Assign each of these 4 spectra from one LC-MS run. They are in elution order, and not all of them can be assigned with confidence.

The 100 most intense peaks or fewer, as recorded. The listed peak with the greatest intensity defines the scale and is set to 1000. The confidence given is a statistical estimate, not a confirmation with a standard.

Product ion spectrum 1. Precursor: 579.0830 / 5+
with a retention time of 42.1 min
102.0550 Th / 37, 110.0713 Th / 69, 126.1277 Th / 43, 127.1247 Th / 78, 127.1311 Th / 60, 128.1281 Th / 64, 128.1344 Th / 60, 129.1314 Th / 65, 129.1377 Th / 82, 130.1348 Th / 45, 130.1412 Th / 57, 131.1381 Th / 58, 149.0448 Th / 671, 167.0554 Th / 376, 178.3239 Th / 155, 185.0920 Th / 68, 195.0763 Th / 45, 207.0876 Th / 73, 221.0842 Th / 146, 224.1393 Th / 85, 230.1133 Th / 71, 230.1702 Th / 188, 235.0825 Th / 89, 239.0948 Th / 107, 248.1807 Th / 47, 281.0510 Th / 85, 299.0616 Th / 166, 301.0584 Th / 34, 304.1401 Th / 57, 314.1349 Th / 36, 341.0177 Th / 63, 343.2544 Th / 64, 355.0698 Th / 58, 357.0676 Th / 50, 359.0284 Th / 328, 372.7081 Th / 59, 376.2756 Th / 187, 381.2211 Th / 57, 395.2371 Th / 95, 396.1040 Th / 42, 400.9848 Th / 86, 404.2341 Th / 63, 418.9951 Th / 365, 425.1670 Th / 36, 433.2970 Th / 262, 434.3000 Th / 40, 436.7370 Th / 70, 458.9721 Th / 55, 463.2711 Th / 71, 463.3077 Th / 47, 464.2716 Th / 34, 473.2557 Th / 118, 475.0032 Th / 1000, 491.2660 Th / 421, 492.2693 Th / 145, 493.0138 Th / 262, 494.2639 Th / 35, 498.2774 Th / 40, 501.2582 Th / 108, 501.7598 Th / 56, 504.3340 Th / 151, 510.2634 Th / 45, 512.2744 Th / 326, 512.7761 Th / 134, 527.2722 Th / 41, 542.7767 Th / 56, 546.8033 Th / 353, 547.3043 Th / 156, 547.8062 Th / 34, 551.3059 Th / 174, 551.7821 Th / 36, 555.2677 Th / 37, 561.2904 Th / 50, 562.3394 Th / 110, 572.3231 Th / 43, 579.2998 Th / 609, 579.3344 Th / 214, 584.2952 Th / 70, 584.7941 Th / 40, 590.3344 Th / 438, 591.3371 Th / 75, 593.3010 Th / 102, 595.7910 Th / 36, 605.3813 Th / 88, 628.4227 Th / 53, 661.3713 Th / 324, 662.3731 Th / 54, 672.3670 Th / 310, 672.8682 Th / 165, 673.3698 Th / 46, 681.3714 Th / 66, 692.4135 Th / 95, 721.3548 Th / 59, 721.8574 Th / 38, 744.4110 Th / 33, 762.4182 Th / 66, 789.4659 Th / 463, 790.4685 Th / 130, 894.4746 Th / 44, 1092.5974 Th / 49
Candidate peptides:
1. (tmt)-SSSVATQQ(deam)T(ph)TLSSIPS(ph)HPSTAGK(tmt): 75%
Ions assigned:
H immonium 110.0713
reporter 126.1277
reporter 127.1247
reporter 127.1311
reporter 128.1281
reporter 128.1344
reporter 129.1314
reporter 129.1377
reporter 130.1348
reporter 130.1412
reporter 131.1381
int(TAG) 230.1133
tag ion 230.1702
y1+ 376.2756
y6++ 395.2371
b2+ 404.2341
y2+ 433.2970
y2+ 13C 434.3000
a3+ 463.2711
a3+ 13C 464.2716
b3-H2O+ 473.2557
b3+ 491.2660
b3+ 13C 492.2693
y8-H3PO4++ 498.2774
y3+ 504.3340
y9-H3PO4++ 546.8033
y9-H3PO4++ 13C 547.3043
y9-H3PO4++ 13C2 547.8062
a4+ 562.3394
b4-H2O+ 572.3231
b4+ 590.3344
b4+ 13C 591.3371
y9++ 595.7910
y4+ 605.3813
b5+ 661.3713
b5+ 13C 662.3731
y5+ 692.4135
b6-H2O+ 744.4110
b6+ 762.4182
y6+ 789.4659
y6+ 13C 790.4685
y9-H3PO4+ 1092.5974

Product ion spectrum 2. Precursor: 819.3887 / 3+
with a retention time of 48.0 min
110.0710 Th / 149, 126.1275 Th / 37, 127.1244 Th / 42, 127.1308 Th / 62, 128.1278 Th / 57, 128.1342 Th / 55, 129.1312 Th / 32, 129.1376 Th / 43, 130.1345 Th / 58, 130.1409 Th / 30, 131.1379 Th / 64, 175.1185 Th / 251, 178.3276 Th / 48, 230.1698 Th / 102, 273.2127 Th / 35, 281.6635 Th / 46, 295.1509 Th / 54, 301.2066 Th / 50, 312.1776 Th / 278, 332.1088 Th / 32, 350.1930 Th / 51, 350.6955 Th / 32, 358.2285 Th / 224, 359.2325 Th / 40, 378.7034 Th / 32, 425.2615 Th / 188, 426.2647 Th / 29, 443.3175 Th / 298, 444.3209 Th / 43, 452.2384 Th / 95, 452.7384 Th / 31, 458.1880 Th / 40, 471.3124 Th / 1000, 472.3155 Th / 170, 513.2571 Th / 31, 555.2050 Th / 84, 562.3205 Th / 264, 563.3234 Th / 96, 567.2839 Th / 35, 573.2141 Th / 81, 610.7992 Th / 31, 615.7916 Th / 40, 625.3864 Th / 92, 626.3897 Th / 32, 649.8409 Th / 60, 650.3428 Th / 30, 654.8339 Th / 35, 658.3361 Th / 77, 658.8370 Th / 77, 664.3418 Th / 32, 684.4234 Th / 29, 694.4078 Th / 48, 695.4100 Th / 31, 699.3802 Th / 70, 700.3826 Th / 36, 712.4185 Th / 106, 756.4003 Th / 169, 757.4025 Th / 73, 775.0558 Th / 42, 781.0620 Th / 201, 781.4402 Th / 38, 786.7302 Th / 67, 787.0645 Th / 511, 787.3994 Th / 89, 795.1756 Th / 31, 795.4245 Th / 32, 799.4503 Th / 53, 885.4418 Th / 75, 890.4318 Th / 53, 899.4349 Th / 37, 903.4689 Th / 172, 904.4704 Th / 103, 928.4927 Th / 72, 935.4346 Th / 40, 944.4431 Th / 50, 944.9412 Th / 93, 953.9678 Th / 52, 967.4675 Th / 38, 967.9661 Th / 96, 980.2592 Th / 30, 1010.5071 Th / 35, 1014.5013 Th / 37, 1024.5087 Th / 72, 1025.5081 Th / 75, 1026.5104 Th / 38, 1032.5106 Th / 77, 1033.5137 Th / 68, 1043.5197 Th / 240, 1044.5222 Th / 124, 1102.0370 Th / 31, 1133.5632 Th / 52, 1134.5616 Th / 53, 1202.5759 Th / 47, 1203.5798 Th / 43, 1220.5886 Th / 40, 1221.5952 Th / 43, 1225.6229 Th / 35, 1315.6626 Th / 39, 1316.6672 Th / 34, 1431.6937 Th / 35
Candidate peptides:
1. (tmt)-AGIPGSSEDLS(ph)TEFGHHIHR: 99%
Elemental formula: C100[13C]4H160N30[15N]O36P
Explained intensity: 78%
Cleavage: one end was not made by the enzyme
Order taken from the database: P4-G5, L10-S11
Ions assigned:
H immonium 110.0710
reporter 126.1275
reporter 127.1244
reporter 127.1308
reporter 128.1278
reporter 128.1342
reporter 129.1312
reporter 129.1376
reporter 130.1345
reporter 130.1409
reporter 131.1379
y1+ 175.1185
tag ion 230.1698
a1+ 273.2127
y4++ 281.6635
y2-NH3+ 295.1509
b1+ 301.2066
y2+ 312.1776
int(SED) 332.1088
y5++ 350.1930
y5++ 13C 350.6955
b2+ 358.2285
b2+ 13C 359.2325
y6++ 378.7034
y3+ 425.2615
y3+ 13C 426.2647
a3+ 443.3175
a3+ 13C 444.3209
y7++ 452.2384
y7++ 13C 452.7384
int(PGSSE) 458.1880
b3+ 471.3124
b3+ 13C 472.3155
y4+ 562.3205
y4+ 13C 563.3234
y9++ 567.2839
int(PGSSED) 573.2141
b5+ 625.3864
b5+ 13C 626.3897
y11-H3PO4++ 658.3361
y11-H3PO4++ 13C 658.8370
a6+ 684.4234
b6-H2O+ 694.4078
b6-H2O+ 13C 695.4100
y5+ 699.3802
y5+ 13C 700.3826
b6+ 712.4185
y6+ 756.4003
y6+ 13C 757.4025
b7-H2O+ 781.4402
parent-H3PO4+++ 786.7302
b7+ 799.4503
y7+ 903.4689
y7+ 13C 904.4704
b8+ 928.4927
y17-H3PO4++ 944.4431
y17-H3PO4++ 13C 944.9412
b17-H3PO4++ 967.4675
y8-H2O+ 1014.5013
b9-H2O+ 1025.5081
b9-H2O+ 13C 1026.5104
y8+ 1032.5106
y8+ 13C 1033.5137
b9+ 1043.5197
b9+ 13C 1044.5222
y9+ 1133.5632
y9+ 13C 1134.5616
y10-H3PO4+ 1202.5759
y10-H3PO4+ 13C 1203.5798
b11-H3PO4+ 1225.6229
y11-H3PO4+ 1315.6626
y11-H3PO4+ 13C 1316.6672

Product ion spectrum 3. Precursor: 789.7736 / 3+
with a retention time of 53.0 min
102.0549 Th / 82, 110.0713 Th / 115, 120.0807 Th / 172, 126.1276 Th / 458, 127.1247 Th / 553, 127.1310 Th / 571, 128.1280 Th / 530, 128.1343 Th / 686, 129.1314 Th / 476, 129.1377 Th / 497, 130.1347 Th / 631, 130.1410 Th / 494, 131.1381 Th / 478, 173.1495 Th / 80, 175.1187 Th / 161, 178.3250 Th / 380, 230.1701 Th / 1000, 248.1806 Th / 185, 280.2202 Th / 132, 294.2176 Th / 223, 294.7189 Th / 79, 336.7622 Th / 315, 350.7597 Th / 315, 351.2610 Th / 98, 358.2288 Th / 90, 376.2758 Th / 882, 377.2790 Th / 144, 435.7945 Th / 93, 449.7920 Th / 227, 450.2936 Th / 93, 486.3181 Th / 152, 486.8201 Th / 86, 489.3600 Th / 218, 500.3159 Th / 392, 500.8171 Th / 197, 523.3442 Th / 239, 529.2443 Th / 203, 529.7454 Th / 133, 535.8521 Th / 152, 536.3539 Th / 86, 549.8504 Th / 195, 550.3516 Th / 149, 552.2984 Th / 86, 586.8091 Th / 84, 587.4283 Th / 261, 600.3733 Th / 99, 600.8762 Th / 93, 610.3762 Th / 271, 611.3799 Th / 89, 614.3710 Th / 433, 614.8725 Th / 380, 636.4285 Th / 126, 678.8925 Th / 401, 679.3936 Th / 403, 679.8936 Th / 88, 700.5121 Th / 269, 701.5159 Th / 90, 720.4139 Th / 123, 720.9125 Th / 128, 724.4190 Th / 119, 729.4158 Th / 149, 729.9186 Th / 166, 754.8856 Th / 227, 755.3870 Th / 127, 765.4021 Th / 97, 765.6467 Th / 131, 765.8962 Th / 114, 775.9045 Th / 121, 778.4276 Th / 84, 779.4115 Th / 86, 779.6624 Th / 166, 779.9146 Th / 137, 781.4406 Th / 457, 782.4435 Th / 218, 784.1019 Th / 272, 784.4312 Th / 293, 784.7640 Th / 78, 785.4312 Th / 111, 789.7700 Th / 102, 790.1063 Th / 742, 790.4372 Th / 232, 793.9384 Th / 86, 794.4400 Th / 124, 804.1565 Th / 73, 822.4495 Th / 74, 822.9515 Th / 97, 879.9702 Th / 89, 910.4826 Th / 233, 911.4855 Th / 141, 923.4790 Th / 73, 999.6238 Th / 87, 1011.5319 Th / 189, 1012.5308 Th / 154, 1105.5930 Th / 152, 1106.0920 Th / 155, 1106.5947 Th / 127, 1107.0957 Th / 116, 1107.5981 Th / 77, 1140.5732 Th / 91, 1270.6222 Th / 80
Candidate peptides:
1. (tmt)-K(tmt)LS(-h2o)ETVEETEGNSFK(tmt): 90%
Elemental formula: C96[13C]12H174N21[15N]3O34
Explained intensity: 71%
Order taken from the database: S3-E4
Ions assigned:
E immonium 102.0549
F immonium 120.0807
reporter 126.1276
reporter 127.1247
reporter 127.1310
reporter 128.1280
reporter 128.1343
reporter 129.1314
reporter 129.1377
reporter 130.1347
reporter 130.1410
reporter 131.1381
tag ion 230.1701
b1++ 294.2176
b1++ 13C 294.7189
b2++ 350.7597
b2++ 13C 351.2610
y1+ 376.2758
y1+ 13C 377.2790
b4++ 449.7920
b4++ 13C 450.2936
b5++ 500.3159
b5++ 13C 500.8171
y2+ 523.3442
b6++ 549.8504
b6++ 13C 550.3516
b1+ 587.4283
y3+ 610.3762
y3+ 13C 611.3799
b7++ 614.3710
b7++ 13C 614.8725
b8++ 678.8925
b8++ 13C 679.3936
b8++ 13C2 679.8936
b2+ 700.5121
b2+ 13C 701.5159
b9-H2O++ 720.4139
b9-H2O++ 13C 720.9125
y4+ 724.4190
b9++ 729.4158
b9++ 13C 729.9186
y5+ 781.4406
y5+ 13C 782.4435
parent-NH3+++ 784.1019
parent-NH3+++ 13C 784.4312
parent-NH3+++ 13C2 784.7640
parent+++ 789.7700
b10++ 793.9384
b10++ 13C 794.4400
b11++ 822.4495
b11++ 13C 822.9515
y6+ 910.4826
y6+ 13C 911.4855
b5+ 999.6238
y7+ 1011.5319
y7+ 13C 1012.5308
y8+ 1140.5732

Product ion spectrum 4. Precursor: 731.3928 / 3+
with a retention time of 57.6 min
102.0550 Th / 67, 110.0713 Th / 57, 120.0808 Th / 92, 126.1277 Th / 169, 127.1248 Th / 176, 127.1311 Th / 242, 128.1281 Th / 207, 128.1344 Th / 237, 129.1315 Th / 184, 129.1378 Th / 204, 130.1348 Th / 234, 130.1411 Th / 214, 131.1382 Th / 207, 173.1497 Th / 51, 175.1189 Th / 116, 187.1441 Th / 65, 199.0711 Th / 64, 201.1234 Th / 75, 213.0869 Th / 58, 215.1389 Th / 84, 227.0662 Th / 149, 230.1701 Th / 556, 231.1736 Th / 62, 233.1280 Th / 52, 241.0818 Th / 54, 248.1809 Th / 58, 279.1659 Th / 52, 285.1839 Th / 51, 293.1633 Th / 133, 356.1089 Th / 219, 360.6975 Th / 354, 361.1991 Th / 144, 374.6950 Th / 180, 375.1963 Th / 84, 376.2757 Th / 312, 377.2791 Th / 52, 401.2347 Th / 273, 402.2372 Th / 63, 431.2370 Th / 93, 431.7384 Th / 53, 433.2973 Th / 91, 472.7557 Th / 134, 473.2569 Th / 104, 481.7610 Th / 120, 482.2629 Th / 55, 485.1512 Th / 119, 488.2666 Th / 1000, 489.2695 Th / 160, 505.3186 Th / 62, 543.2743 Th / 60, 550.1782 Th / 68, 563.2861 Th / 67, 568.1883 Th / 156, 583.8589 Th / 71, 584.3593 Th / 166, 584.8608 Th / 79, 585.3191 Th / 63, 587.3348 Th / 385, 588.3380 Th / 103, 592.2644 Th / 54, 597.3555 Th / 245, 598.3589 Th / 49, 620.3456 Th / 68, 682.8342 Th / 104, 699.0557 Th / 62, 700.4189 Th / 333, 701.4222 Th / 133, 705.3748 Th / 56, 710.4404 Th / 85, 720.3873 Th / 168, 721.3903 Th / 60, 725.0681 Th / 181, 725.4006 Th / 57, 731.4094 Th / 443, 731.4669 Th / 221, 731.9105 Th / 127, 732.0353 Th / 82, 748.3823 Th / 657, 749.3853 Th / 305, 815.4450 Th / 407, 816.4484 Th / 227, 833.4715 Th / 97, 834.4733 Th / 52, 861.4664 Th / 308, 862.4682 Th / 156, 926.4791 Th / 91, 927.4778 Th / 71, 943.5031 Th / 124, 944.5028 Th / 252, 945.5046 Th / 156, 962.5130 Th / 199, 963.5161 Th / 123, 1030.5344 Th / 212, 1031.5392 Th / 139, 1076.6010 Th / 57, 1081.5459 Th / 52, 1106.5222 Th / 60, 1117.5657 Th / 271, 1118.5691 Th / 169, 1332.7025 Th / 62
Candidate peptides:
1. (tmt)-SGNPYITLSSQDINN(-nh3)K(tmt): 60%
2. (tmt)-SGNPYITLSSQDIN(-nh3)NK(tmt): 15%
The doubt is over which residue is modified.
Ions assigned, assuming the first:
reporter 126.1277
reporter 127.1248
reporter 127.1311
reporter 128.1281
reporter 128.1344
reporter 129.1315
reporter 129.1378
reporter 130.1348
reporter 130.1411
reporter 131.1382
int(IT-CO) 187.1441
int(LS) 201.1234
int(IT) 215.1389
tag ion 230.1701
tag ion 13C 231.1736
y1+ 376.2757
y1+ 13C 377.2791
b3+ 488.2666
b3+ 13C 489.2695
b4+ 585.3191
y3+ 587.3348
int(PYITL) 588.3380
y4+ 700.4189
y4+ 13C 701.4222
a5+ 720.3873
a5+ 13C 721.3903
b5+ 748.3823
b5+ 13C 749.3853
y5+ 815.4450
y5+ 13C 816.4484
a6+ 833.4715
a6+ 13C 834.4733
b6+ 861.4664
b6+ 13C 862.4682
y6-NH3+ 926.4791
y6-NH3+ 13C 927.4778
y6+ 943.5031
b7-H2O+ 944.5028
b7-H2O+ 13C 945.5046
b7+ 962.5130
b7+ 13C 963.5161
y7+ 1030.5344
y7+ 13C 1031.5392
y8+ 1117.5657
y8+ 13C 1118.5691

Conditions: The sample was taken from Mus musculus. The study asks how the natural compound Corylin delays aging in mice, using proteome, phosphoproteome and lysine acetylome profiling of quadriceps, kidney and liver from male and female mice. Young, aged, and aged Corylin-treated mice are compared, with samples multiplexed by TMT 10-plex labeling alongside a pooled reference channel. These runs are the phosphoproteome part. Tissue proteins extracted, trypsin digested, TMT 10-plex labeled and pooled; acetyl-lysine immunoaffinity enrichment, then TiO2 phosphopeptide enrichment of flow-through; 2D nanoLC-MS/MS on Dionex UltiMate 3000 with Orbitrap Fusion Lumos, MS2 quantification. Sample details: strain: C57BL/6J; material: quadriceps muscle; extract: TiO2 phosphopeptide enrichment (acetyl-lysine flow-through); sex: male; mixed groups: young, aged, aged + Corylin, pooled reference. Proteins were cut into peptides with trypsin. Mass spectrometer used: Orbitrap Fusion Lumos.